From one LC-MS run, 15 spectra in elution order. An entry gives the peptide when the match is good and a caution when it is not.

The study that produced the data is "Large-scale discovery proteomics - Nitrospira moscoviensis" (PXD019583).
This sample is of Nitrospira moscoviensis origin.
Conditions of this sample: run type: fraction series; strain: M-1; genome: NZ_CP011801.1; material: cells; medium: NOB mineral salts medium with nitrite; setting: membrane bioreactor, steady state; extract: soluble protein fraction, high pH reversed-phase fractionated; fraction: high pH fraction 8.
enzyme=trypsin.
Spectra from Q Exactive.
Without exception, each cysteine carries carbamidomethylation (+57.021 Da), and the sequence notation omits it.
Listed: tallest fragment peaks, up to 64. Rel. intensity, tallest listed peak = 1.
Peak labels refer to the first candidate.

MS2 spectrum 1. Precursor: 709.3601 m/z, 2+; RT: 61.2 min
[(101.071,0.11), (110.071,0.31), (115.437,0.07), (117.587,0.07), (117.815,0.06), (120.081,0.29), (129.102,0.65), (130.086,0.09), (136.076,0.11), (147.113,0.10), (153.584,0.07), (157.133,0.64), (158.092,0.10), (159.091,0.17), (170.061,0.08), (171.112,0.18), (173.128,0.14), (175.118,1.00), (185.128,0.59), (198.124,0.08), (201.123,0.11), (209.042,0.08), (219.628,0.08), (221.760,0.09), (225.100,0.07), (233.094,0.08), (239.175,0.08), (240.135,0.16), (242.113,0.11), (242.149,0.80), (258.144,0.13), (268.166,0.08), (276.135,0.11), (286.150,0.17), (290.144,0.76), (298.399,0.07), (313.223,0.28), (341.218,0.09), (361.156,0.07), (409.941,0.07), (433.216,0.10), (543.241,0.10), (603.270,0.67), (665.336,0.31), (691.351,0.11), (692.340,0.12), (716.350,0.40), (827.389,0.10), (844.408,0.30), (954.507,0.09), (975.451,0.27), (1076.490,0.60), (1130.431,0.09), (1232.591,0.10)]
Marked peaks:
mz,ion
175.118,y1 +R
290.144,y2 +D
603.270,y5 +PTD
716.350,y6 +L
844.408,y7 +Q
975.451,y8 +M
1076.490,y9 +T
1232.591,y11 +GV
185.128,b2 +AL
242.149,b3 +G
341.218,b4 +V
158.092,y1-NH3
827.389,y7-NH3
157.133,a2
313.223,a4
171.112,int(LG)
173.128,int(VT-CO)
201.123,int(VT)
233.094,int(TM)
240.135,int(GVT-H2O)
258.144,int(GVT)
101.071,Q immonium
Best match: ALGVTMQLPTDDR picked at isotope +1
Confidence in the match: 99%
Mods: none
Calculated mass: 1415.7079 Da
Stretches of unproven order: A1-L2, P9-D11

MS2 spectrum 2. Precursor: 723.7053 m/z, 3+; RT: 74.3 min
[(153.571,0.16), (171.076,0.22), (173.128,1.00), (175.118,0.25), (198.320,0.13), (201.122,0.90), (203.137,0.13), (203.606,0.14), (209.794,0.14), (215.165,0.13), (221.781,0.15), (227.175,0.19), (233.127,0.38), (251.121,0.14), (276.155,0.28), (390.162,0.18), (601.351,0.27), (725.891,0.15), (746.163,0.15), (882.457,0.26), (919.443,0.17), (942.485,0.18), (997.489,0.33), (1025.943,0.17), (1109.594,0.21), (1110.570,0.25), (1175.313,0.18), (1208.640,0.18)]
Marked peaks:
mz,ion
175.118,y1 +R
601.351,y5
882.457,y8 +GHS
997.489,y9 +N(deam)
1110.570,y10 +I
201.122,b2 +TV
919.443,y16-H2O²⁺
173.128,a2
227.175,int(II)
390.162,int(PYE)
Best match: TVLPYEQDIIN(deam)GHSPVMVR
Confidence in the match: 75%
Next best: something else [25%]

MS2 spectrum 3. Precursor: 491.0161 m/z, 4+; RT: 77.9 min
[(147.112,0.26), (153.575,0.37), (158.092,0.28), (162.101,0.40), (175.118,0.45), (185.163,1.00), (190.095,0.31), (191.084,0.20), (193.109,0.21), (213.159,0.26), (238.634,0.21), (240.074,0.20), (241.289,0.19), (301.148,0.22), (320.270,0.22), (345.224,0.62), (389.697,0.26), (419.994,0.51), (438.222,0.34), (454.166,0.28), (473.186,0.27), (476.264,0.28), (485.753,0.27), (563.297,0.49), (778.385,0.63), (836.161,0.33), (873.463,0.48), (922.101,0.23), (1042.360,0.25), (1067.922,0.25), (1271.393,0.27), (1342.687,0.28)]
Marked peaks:
mz,ion
175.118,y1 +R
345.224,y3 +GI
476.264,y4 +M
238.634,y4²⁺
563.297,y5 +S
873.463,y9
485.753,y10²⁺ +P
213.159,b2 +VL
158.092,y1-NH3
185.163,a2
301.148,int(AAAS)
Best match: VLPGPEHFLPPAAASMGIR picked at isotope +1
Confidence in the match: 90%
Mods: none
Calculated mass: 1959.0400 Da
Stretches of unproven order: V1-L2, P3-L9, P11-A14, G17-I18

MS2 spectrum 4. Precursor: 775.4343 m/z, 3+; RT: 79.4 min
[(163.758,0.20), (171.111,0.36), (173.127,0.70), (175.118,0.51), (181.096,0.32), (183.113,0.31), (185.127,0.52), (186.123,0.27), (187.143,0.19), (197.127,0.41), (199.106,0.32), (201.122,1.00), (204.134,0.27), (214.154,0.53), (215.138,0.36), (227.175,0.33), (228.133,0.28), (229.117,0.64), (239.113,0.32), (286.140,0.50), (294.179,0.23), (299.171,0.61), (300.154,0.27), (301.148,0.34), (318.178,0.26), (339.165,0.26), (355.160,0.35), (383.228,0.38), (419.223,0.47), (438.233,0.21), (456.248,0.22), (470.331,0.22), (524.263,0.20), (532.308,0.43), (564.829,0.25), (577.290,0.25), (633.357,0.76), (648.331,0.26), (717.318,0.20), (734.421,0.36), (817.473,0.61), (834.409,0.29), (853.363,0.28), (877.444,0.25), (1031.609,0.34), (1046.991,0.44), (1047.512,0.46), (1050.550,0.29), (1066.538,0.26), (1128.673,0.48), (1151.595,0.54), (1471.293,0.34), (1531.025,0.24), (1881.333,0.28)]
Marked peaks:
mz,ion
204.134,y2 +GK
318.178,y3 +N
419.223,y4 +T
532.308,y5 +L
633.357,y6 +T
817.473,y8 +AI
1031.609,y10 +TL
1128.673,y11 +P
564.829,y11²⁺
456.248,b4
186.123,y2-H2O
301.148,y3-NH3
339.165,b3-H2O
438.233,b4-H2O
734.421,b7-H2O
214.154,a2
355.160,int(PAAD)
383.228,int(PTLA)
Best match: QIDVKPAADGSLPTLAITLTNGK picked at isotope +1
Confidence in the match: 90%
Mods: none
Calculated mass: 2322.2795 Da
Stretches of unproven order: Q1-V4, K5-L12, T14-L15, A16-I17, G22-K23

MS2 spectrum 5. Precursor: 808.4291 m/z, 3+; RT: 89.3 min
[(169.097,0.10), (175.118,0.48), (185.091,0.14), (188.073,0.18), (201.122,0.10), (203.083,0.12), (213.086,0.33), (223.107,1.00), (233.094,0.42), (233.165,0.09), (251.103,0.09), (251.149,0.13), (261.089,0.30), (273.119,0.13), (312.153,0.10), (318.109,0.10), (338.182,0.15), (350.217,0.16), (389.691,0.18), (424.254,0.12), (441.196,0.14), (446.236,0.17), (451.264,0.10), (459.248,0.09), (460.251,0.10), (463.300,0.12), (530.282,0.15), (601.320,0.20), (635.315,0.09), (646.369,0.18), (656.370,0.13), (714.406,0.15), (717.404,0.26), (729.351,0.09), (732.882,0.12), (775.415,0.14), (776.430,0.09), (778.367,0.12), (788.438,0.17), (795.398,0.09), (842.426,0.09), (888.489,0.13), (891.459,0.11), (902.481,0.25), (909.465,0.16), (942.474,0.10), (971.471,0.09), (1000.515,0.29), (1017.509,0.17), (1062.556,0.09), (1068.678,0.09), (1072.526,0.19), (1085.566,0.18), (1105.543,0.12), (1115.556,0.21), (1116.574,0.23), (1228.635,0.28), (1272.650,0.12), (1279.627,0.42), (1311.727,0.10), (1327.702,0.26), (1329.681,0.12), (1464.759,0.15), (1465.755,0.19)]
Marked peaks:
mz,ion
175.118,y1 +R
459.248,y3 +FH
530.282,y4 +A
601.320,y5 +A
714.406,y6 +L
1000.515,y9 +TNA
1115.556,y10 +D
1228.635,y11 +I
1327.702,y12 +V
1464.759,y13 +H
732.882,y13²⁺
261.089,b2 +ME
318.109,b3 +G
902.481,b17-NH3²⁺
233.094,a2
273.119,int(GSQ)
350.217,int(VLH)
463.300,int(LVLH)
1465.755,y13 isotope
Best match: MEGSQVLVLHVIDTNALAAFHR picked at isotope +2
Confidence in the match: 99%
Mods: none
Calculated mass: 2420.2634 Da
Stretches of unproven order: M1-E2, S4-L9, T14-A16, F20-H21

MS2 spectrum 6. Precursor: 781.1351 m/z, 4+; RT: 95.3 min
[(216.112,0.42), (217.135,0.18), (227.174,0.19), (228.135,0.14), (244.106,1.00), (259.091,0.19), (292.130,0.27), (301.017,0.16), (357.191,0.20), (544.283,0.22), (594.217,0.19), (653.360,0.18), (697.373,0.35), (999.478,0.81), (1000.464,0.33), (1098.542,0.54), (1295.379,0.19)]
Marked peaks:
mz,ion
697.373,y7
999.478,y10 +GNM
1098.542,y11 +V
244.106,b2 +GW
357.191,b3 +L
216.112,a2
227.174,int(LL)
228.135,int(LN)
Best match: GWLMGQGHCVAAVDSLNLLVGNMTAAHAAR picked at isotope +1
Confidence in the match: 60%
Next best: something else [40%]

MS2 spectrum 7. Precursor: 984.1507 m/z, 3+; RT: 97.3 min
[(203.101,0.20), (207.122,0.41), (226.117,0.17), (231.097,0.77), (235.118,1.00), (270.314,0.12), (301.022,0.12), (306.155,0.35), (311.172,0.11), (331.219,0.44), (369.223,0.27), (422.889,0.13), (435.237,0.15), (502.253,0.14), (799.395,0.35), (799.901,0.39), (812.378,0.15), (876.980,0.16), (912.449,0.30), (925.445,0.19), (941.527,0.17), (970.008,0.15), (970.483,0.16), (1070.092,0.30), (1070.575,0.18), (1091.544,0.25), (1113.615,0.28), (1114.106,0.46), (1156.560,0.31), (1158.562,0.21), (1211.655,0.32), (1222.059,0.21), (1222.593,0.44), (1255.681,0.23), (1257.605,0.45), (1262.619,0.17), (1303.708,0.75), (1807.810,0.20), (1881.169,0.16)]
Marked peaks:
mz,ion
331.219,y2 +RR
799.395,y13²⁺
912.449,y15²⁺ +PE
1156.560,y19²⁺
1257.605,y21²⁺ +AM
435.237,b4
1222.593,b11
306.155,int(PHA)
799.901,y13²⁺ isotope
Best match: SLPHAMMMLIPEPWVANPQMDLDRR picked at isotope +2
Confidence in the match: 90%
Mods: none
Calculated mass: 2947.4329 Da
Stretches of unproven order: S1-H4, A5-M6, M7-I10, P13-D23

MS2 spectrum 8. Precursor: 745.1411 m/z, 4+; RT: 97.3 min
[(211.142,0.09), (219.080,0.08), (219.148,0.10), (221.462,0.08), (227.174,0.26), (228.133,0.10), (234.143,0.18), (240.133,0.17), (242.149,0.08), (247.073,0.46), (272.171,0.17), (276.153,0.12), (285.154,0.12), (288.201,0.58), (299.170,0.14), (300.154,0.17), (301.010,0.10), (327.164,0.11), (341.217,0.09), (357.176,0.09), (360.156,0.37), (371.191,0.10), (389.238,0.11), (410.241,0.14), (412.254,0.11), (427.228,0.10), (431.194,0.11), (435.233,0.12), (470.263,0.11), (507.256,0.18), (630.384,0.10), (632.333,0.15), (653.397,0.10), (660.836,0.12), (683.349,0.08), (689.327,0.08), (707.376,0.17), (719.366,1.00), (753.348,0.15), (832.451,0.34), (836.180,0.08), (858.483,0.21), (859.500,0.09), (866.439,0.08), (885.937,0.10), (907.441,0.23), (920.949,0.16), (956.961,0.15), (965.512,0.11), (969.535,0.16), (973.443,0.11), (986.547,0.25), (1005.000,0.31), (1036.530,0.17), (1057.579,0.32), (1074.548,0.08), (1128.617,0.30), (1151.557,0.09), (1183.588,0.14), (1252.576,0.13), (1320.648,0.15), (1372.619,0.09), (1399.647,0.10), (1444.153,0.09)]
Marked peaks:
mz,ion
234.143,y2 +SK
507.256,y4 +CL
707.376,y6 +SL
1036.530,y9 +ETV
1183.588,y10 +F
1320.648,y11 +H
660.836,y11²⁺
920.949,y16²⁺
1005.000,y18²⁺ +PA
227.174,b2 +LL
341.217,b3 +N
412.254,b4 +A
653.397,b7 +VAA
Best match: LLNAVAATTLPAASYAQHFETVSLCLSK picked at isotope +1
Confidence in the match: 90%
Mods: only the fixed ones
Calculated mass: 2975.5426 Da
Stretches of unproven order: V5-A7, T8-L10, P11-A12, A13-Q17, E20-V22, S23-L24, C25-L26, S27-K28

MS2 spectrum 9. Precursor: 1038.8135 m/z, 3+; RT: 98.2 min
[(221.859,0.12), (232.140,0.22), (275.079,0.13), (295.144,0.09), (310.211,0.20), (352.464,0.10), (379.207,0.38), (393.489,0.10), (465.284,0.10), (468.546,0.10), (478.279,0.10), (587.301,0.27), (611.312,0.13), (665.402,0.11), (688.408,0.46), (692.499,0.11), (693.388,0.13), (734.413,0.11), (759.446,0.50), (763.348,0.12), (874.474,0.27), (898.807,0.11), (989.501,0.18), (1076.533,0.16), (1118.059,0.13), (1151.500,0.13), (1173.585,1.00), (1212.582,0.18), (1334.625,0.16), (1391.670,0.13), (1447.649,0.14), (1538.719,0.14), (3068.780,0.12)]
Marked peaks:
mz,ion
232.140,y2 +GR
379.207,y3 +F
478.279,y4 +V
688.408,y6 +PI
759.446,y7 +A
874.474,y8 +D
989.501,y9 +D
1076.533,y10 +S
1173.585,y11 +P
587.301,y11²⁺
1447.649,y13 +CN
693.388,b6
1334.625,b11
1391.670,b12 +G
1538.719,b13 +F
310.211,b3-H2O
275.079,int(CN)
Best match: ITLLDHPDWQDGFQCNPSDDAPIVFGR picked at isotope +1
Confidence in the match: 98%
Mods: only the fixed ones
Calculated mass: 3112.4349 Da
Stretches of unproven order: I1-H6, P7-D11, C15-N16, P22-I23, G26-R27

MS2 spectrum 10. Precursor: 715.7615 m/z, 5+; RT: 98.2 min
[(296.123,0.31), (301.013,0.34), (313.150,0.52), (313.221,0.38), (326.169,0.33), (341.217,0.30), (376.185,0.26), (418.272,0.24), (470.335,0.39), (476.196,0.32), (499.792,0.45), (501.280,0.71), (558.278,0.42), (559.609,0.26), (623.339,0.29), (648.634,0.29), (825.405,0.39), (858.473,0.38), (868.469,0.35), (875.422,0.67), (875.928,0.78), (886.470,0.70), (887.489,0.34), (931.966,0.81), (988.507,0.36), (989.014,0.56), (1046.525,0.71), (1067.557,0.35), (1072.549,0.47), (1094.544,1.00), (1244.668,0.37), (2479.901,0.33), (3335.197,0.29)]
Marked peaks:
mz,ion
558.278,y10²⁺
875.422,y15²⁺
931.966,y16²⁺ +L
988.507,y17²⁺ +I
1094.544,y19²⁺ +PD
886.470,b7
1072.549,b8 +W
868.469,b7-H2O
858.473,a7
313.150,int(PNT)
326.169,int(PDI)
875.928,y15²⁺ isotope
989.014,y17²⁺ isotope
Best match: EYLRPNLWPNTPDILTEYLQHGGRPAFMSR picked at isotope +3
Confidence in the match: 55%
Next best: something else [45%]

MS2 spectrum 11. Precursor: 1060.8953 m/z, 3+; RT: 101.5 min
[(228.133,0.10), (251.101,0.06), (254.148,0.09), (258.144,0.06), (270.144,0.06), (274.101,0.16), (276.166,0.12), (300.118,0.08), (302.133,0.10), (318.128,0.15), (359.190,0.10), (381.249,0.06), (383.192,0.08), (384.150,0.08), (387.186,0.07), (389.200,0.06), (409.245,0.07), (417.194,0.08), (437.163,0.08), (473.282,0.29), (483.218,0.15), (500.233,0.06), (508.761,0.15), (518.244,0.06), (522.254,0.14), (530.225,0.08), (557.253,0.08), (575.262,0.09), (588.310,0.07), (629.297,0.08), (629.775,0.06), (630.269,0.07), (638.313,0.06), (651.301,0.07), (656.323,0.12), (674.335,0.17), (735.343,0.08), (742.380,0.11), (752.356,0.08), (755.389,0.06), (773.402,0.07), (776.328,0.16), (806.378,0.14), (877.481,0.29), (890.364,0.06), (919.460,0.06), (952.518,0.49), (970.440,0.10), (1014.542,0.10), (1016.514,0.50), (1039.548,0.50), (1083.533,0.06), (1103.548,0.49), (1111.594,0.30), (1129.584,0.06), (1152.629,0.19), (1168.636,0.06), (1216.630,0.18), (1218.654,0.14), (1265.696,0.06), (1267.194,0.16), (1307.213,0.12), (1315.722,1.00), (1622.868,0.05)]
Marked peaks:
mz,ion
276.166,y2 +TR
1111.594,y19²⁺
1218.654,y21²⁺ +TL
1267.194,y22²⁺ +P
1315.722,y23²⁺ +P
251.101,b2 +YS
437.163,b4 +EG
1307.213,y23-NH3²⁺
629.297,b6-H2O
274.101,int(SEG)
359.190,int(STGI)
387.186,int(SEGL)
409.245,int(LPPT)
Best match: YSEGLPPTLPAYLRPLPFLYQSTGIETR picked at isotope +1
Confidence in the match: 90%
Mods: none
Calculated mass: 3178.6703 Da
Stretches of unproven order: Y1-S2, E3-G4, T8-L9, P10-E26, T27-R28

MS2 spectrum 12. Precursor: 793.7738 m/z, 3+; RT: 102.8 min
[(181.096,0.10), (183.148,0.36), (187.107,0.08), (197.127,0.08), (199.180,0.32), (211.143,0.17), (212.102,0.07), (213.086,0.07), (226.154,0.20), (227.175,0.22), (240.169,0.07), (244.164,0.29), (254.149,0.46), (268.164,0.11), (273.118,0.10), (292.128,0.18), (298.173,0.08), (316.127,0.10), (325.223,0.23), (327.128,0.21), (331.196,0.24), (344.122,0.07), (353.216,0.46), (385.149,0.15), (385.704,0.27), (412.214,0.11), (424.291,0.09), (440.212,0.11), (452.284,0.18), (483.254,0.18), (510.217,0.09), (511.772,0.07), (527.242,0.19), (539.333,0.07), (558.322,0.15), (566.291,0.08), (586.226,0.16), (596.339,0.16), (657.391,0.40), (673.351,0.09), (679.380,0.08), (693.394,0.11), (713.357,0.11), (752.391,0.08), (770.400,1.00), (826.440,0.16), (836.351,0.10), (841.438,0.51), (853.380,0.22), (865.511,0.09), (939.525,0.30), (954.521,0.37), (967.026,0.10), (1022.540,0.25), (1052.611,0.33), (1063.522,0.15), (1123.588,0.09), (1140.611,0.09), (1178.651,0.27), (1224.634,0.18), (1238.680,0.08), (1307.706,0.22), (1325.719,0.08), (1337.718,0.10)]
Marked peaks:
mz,ion
244.164,y2 +PK
331.196,y3 +S
558.322,y5 +NL
673.351,y6 +D
770.400,y7 +P
385.704,y7²⁺
841.438,y8 +A
954.521,y9 +L
1140.611,y11 +SV
227.175,b2 +LL
693.394,b6
939.525,b8 +VF
1052.611,b9 +L
1238.680,b10 +W
1325.719,b11 +S
226.154,y2-H2O
752.391,y7-H2O
412.214,y8-H2O²⁺
1123.588,y11-NH3
1307.706,b11-H2O
199.180,a2
187.107,int(SV)
213.086,int(PD)
298.173,int(LSP)
327.128,int(PDN)
440.212,int(PDNL)
527.242,int(PDNLS)
Best match: LLLDTHVFLWSVLAPDNLSPK picked at isotope +1
Confidence in the match: 99%
Mods: none
Calculated mass: 2377.3046 Da
Stretches of unproven order: L3-H6, V7-F8, N17-L18, P20-K21

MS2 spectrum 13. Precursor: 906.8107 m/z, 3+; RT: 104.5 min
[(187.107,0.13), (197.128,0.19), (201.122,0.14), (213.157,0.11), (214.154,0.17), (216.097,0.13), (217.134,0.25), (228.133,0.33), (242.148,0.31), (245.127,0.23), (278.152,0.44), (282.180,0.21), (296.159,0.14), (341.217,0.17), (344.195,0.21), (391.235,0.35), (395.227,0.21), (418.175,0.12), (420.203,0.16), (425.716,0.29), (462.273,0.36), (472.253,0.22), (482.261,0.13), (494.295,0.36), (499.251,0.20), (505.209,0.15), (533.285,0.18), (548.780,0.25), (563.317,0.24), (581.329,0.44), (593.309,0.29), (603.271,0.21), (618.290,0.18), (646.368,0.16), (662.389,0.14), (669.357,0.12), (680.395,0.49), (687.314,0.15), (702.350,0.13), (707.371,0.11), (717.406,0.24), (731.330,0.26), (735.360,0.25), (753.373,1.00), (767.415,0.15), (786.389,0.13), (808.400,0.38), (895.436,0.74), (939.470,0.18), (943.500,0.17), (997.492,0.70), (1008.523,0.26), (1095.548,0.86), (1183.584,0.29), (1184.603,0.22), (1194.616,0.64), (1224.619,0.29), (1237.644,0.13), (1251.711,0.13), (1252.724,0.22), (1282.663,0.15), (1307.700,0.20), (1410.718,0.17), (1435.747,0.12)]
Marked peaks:
mz,ion
278.152,y2 +MK
391.235,y3 +L
462.273,y4 +A
593.309,y5 +M
808.400,y7 +SQ
895.436,y8 +S
1008.523,y9 +L
1095.548,y10 +S
1194.616,y11 +V
1307.700,y12 +I
1435.747,y13 +Q
187.107,b2 +VS
482.261,b5 +PPT
581.329,b6 +V
680.395,b7 +V
939.470,b10 +SGD
1183.584,b12 +PF
1282.663,b13 +V
1410.718,b14 +Q
563.317,b6-H2O
662.389,b7-H2O
201.122,int(TV)
213.157,int(IV)
214.154,int(QI-CO)
216.097,int(SQ)
217.134,int(PF-CO)
228.133,int(VQ)
242.148,int(QI)
245.127,int(PF)
296.159,int(PPT)
341.217,int(VQI)
344.195,int(PFV)
395.227,int(PPTV)
418.175,int(SQMA)
472.253,int(PFVQ)
494.295,int(PPTVV)
Best match: VSPPTVVSGDPFVQIVSLSSQMALMK picked at isotope +1
Confidence in the match: 99%
Mods: none
Calculated mass: 2716.4180 Da
Stretches of unproven order: V1-S2, P3-T5, S8-D10, P11-F12, S20-Q21, M25-K26

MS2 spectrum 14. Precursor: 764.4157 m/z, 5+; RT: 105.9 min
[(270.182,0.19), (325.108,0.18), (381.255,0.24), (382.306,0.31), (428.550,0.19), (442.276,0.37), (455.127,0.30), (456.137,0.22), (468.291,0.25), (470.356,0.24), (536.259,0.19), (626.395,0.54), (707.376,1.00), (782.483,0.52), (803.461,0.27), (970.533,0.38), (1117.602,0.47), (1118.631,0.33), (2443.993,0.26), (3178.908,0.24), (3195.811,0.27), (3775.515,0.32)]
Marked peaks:
mz,ion
442.276,y4
626.395,y6 +AL
782.483,y8 +GV
707.376,b13²⁺
Best match: SHQGIDVEHLLLALLEQEGGTAPALLEQAGVALPAVR picked at isotope +2
Confidence in the match: 55%
Next best: something else [45%]

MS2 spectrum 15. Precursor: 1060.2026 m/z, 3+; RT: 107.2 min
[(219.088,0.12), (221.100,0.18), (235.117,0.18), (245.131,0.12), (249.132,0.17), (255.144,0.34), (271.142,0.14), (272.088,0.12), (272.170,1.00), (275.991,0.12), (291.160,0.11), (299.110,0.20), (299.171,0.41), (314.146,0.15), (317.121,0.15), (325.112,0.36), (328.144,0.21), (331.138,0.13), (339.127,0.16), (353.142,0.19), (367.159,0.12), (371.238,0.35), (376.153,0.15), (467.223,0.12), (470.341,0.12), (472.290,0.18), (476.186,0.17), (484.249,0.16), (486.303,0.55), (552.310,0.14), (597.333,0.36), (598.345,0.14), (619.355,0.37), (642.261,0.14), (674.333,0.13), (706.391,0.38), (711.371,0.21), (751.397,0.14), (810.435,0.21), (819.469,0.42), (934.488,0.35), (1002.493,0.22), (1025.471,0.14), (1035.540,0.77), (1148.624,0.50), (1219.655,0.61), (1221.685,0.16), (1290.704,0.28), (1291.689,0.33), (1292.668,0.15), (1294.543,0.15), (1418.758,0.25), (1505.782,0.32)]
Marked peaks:
mz,ion
272.170,y2 +PR
371.238,y3 +V
472.290,y4 +T
619.355,y5 +F
706.391,y6 +S
819.469,y7 +L
934.488,y8 +D
1035.540,y9 +T
1148.624,y10 +L
1219.655,y11 +A
1290.704,y12 +A
1418.758,y13 +Q
1505.782,y14 +S
299.171,b3 +VAQ
484.249,b5 +AN
597.333,b6 +I
711.371,b7 +N
810.435,b8 +V
255.144,y2-NH3
467.223,b5-NH3
314.146,int(QAN)
376.153,int(DM(ox)I)
Best match: VAQANINVDM(ox)IIQNMSQAALTDLSFTVPR picked at isotope +2
Confidence in the match: 50%
Next best: VAQANINVDMIIQNM(ox)SQAALTDLSFTVPR picked at isotope +2 [35%]; VAQANINVDM(ox)IIQN(deam)MSQAALTDLSFTVPR picked at isotope +1 [5%]